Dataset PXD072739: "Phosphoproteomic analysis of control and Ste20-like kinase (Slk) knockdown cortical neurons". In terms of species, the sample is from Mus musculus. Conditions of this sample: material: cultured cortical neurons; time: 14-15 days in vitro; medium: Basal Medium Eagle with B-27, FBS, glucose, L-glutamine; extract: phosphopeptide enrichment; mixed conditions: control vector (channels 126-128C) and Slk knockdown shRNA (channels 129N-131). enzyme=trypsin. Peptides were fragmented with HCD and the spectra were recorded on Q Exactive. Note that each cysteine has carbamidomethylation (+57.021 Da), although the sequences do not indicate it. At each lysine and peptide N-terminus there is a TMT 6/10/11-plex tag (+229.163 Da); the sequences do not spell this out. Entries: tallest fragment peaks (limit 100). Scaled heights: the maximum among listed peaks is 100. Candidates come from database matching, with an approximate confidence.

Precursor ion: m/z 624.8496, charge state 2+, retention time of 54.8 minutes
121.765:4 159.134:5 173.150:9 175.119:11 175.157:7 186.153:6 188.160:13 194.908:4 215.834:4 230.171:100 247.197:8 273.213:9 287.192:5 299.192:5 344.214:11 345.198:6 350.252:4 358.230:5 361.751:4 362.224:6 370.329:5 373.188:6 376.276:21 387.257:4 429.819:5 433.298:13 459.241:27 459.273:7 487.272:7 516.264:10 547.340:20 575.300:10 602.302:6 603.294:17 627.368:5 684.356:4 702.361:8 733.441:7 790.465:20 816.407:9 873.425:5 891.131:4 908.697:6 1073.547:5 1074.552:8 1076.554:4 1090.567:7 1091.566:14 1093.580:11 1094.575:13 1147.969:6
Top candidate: NDGSVNGK
Confidence: secure
Alternatives: none found
PTMs: only the fixed ones | Chemical formula: C46[13C]8H91N13[15N]2O18 | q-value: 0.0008 | Protein match: Tubulin-folding cofactor B (Tbcb, Q9D1E6) | Order not shown by the fragments: none
Annotated peaks:
230.171 cleaved tag
344.214 b1
376.276 y1
433.298 y2
459.241 b2
516.264 b3
547.340 y3
575.300 a4
603.294 b4
684.356 b5-H2O
702.361 b5
733.441 y5
790.465 y6
816.407 b6
873.425 b7